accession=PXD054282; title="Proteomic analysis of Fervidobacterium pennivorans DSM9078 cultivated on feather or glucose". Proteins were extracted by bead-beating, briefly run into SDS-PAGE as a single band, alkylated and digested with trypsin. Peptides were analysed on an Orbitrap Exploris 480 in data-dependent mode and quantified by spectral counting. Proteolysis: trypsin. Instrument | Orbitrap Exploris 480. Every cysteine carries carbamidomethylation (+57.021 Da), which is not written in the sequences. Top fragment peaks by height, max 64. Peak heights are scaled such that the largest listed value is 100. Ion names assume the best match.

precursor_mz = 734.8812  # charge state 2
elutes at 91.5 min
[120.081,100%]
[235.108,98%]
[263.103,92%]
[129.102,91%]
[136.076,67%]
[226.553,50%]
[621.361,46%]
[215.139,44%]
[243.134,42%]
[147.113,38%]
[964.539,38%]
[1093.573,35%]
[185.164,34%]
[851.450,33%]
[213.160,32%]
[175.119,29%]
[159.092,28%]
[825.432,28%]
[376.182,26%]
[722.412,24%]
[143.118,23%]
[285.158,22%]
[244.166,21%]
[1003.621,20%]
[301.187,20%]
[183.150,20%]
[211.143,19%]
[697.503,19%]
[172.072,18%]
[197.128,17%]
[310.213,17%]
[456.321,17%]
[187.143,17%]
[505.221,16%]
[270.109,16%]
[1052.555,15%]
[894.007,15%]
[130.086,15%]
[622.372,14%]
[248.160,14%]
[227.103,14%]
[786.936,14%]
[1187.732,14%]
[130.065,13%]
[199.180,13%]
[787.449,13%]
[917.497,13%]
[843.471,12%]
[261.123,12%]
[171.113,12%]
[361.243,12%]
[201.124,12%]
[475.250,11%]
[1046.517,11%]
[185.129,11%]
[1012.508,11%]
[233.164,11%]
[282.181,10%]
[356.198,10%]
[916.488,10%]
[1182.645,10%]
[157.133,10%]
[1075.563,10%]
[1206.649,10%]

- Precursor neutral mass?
  Applying (m/z − 1.00728) × 2 yields 1467.748 Da.

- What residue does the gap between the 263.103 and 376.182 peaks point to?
  Peak-to-peak difference 113.079; matches leucine or isoleucine (L/I), residue mass 113.084.

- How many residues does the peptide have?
  Peptide length = 12 residues.

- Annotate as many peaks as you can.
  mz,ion
147.113,y1 +K
248.160,y2 +T
361.243,y3 +L
621.361,y5 +PY
722.412,y6 +T
851.450,y7 +E
964.539,y8 +I
1093.573,y9 +E
1206.649,y10 +L
263.103,b2 +DF
376.182,b3 +L
505.221,b4 +E
129.102,y1-H2O
130.086,y1-NH3
1075.563,y9-H2O
235.108,a2
187.143,LT-CO internal
197.128,LT-H2O internal
215.139,LT internal
243.134,LE internal
261.123,PY internal
120.081,imm. F
136.076,imm. Y

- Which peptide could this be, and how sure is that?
  DFLEIETPYLTK
Match confidence: near certain, 99%

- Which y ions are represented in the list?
  y1, y2, y3, y5, y6, y7, y8, y9 and y10.